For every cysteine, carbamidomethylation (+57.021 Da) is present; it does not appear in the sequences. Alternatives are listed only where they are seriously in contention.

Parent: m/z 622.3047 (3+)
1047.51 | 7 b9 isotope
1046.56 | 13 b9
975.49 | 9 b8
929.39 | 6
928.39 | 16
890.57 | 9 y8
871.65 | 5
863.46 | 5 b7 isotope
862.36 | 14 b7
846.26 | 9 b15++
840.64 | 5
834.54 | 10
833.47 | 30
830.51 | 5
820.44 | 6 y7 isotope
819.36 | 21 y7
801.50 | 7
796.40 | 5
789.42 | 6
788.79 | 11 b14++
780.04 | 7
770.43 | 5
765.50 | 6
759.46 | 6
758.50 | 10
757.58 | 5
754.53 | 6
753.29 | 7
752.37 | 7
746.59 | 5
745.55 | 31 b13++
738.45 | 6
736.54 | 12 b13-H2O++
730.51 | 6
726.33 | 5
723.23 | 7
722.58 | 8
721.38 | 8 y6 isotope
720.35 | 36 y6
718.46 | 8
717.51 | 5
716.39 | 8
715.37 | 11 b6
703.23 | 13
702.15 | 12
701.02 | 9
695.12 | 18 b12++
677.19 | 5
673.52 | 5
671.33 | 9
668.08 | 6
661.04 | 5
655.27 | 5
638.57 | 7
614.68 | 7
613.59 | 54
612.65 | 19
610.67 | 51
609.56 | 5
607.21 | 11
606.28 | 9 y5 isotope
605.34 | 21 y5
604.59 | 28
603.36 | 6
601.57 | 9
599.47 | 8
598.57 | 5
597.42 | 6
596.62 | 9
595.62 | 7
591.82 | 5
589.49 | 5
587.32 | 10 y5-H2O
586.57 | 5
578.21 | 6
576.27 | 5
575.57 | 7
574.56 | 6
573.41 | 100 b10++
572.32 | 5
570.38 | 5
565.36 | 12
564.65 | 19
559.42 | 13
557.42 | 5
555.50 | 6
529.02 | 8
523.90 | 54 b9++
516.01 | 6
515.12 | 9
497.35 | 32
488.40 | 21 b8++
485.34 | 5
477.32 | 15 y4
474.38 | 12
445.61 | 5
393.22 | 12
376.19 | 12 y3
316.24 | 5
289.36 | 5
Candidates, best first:
1. NKEDDIFLAVDQTSNR - 0.99
Modified residues: none
Elemental formula: C78H125N23O30
Calculated monoisotopic mass: 1863.8963 Da
Precursor error: -2.1 ppm
Share of listed intensity explained: 39%
Bonds covered: 10 of 15
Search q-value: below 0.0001
Precursor neutral mass: 1863.892 Da
Order taken from the database: N1-I6

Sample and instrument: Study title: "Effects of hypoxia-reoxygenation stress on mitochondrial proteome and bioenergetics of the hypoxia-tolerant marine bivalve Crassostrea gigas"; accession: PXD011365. Biological source: Magallana gigas. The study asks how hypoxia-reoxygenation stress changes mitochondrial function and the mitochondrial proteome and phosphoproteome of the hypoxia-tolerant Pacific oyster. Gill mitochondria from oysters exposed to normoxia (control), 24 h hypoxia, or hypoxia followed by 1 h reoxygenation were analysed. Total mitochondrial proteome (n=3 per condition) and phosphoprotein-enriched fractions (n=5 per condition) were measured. The sample: material: gill mitochondria; extract: phosphoprotein-enriched mitochondrial proteins. Proteins were subjected to digestion with trypsin. Fragment m/z values are accurate only to about 0.5.